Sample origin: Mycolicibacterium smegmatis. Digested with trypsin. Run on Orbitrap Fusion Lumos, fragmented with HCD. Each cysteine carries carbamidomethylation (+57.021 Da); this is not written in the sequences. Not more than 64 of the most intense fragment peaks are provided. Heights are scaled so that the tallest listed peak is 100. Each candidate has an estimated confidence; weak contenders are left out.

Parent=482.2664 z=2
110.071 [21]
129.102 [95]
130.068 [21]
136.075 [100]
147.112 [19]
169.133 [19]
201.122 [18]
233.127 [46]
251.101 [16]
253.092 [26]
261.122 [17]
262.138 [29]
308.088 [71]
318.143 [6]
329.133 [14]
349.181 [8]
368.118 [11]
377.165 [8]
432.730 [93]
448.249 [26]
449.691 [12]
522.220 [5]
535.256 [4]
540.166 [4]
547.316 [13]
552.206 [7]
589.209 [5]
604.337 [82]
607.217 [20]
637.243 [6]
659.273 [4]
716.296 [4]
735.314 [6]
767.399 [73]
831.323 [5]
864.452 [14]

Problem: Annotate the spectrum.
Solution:
349.181,y3+ +SSR
448.249,y4+ +V
547.316,y5+ +V
604.337,y6+ +G
767.399,y7+ +Y
864.452,y8+ +P
432.730,y8++
169.133,a2+
233.127,int(PY-CO)
261.122,int(PY)
318.143,int(PYG)
136.075,imm Y

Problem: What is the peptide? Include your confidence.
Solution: VPYGVVSSR
Confidence: 0.99